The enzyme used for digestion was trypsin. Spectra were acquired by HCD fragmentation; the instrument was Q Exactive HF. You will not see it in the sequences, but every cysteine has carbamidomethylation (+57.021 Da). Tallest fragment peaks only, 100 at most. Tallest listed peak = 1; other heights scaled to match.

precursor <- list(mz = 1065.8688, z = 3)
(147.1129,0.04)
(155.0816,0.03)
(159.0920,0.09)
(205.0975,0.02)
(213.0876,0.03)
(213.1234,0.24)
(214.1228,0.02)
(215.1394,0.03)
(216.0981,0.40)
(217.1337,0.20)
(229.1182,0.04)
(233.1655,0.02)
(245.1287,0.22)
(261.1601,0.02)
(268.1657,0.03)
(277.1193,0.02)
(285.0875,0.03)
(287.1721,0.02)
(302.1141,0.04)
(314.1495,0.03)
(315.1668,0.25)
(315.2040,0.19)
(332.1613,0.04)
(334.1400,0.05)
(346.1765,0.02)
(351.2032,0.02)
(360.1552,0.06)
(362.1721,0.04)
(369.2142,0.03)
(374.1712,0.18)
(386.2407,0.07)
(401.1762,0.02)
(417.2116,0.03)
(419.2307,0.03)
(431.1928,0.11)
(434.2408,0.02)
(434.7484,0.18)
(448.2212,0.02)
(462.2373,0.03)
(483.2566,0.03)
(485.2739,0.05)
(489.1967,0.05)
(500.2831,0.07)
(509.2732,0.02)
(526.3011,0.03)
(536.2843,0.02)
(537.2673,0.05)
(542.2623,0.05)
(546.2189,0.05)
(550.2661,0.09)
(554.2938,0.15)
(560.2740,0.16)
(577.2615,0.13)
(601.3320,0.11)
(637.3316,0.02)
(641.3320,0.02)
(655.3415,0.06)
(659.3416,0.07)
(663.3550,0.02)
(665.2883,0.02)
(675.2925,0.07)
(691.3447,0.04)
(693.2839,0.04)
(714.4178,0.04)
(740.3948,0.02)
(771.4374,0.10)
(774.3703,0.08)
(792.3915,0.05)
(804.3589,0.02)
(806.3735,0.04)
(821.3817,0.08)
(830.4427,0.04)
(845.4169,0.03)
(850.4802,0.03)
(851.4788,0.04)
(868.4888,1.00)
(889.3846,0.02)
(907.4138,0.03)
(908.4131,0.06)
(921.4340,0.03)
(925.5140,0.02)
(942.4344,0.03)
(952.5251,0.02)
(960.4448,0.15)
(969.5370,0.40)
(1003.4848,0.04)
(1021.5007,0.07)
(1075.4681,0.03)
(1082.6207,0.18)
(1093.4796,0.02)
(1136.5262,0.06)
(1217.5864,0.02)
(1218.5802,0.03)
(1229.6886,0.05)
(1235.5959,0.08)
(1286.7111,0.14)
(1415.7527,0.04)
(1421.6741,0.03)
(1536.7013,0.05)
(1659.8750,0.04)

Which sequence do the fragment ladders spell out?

With m/z 1065.8688 and charge 3+, the precursor has a neutral mass of 3194.585 Da.

With water plus a proton (19.018) as the starting point, the y ladder from the C-terminus reads:
y1 147.1129: +128.0951 = K
y3 315.2040: +168.0911 = possibly A + P
y4 386.2407: +71.0367 = A
y5 500.2831: +114.0424 = N
y6 601.3320: +101.0489 = T
y7 714.4178: +113.0858 = L/I
y8 771.4374: +57.0196 = G
y9 868.4888: +97.0514 = P
y10 969.5370: +101.0482 = T
y11 1082.6207: +113.0837 = L/I
y12 1229.6886: +147.0679 = F
y13 1286.7111: +57.0225 = G
y14 1415.7527: +129.0416 = E
y16 1659.8750: +244.1223 = possibly F + P, or L/I + M
From the final y ion to the whole peptide (MH+): 1535.72 = an unassigned stretch

b ladder as read from the N-terminus, with a proton (1.007) as the base:
b2 216.0981: +215.0908 = possibly N + T, or Q + S
b3 315.1668: +99.0687 = V
b4 462.2373: +147.0705 = F
b5 577.2615: +115.0242 = D
b7 821.3817: +244.1202 = possibly F + P, or L/I + M
b8 908.4131: +87.0314 = S
b9 1021.5007: +113.0876 = L/I
b10 1136.5262: +115.0255 = D
b11 1235.5959: +99.0697 = V
b12 1421.6741: +186.0782 = W
b13 1536.7013: +115.0272 = D

What the steps support is [215.0908]VFD[244.1202]SLDVWD[244.1223]EGFLTPGLTNA[168.0911]K; they leave the rest open. Each L may be isoleucine.

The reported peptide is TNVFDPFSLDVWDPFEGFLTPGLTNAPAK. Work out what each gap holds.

Gap 215.0908 -> TN (215.091)
Gap 244.1202 -> PF (244.121)
Gap 244.1223 -> PF (244.121)
Gap 168.0911 -> PA (168.090)
Peptide mass: 3194.560 Da (calculated).

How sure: 0.99
Ions assigned: y1+ (147.1129); y3+ (315.2040); y4+ (386.2407); y5+ (500.2831); y6+ (601.3320); y7+ (714.4178); y8+ (771.4374); y9+ (868.4888); y9++ (434.7484); y10+ (969.5370); y10++ (485.2739); y11+ (1082.6207); y12+ (1229.6886); y13+ (1286.7111); y14+ (1415.7527); y16+ (1659.8750); y16++ (830.4427); b2+ (216.0981); b3+ (315.1668); b4+ (462.2373); b5+ (577.2615); b7+ (821.3817); b8+ (908.4131); b9+ (1021.5007); b10+ (1136.5262); b11+ (1235.5959); b12+ (1421.6741); b13+ (1536.7013); y4-NH3+ (369.2142); y5-NH3+ (483.2566); y9-H2O+ (850.4802); b7-NH3+ (804.3589); b9-H2O+ (1003.4848); b11-H2O+ (1217.5864); a3+ (287.1721); a4+ (434.2408); int. PG (155.0816); int. GF (205.0975); int. DP (213.0876); int. LT (215.1394); int. PF-CO (217.1337); int. LD (229.1182); int. FL-CO (233.1655); int. PF (245.1287); int. FL (261.1601); int. PGL (268.1657); int. FE (277.1193); int. WD (302.1141); int. PFS-H2O (314.1495); int. PFS (332.1613); int. FEG (334.1400); int. FDP (360.1552); int. VFD (362.1721); int. PFE (374.1712); int. GFLT (419.2307); int. PFEG (431.1928); int. DPFE (489.1967); int. PGLTNA (554.2938); int. PFSLD (560.2740); int. PFSLDV (659.3416); int. PFEGFL (691.3447); immonium W (159.0920); b11-H2O+ isotope (1218.5802)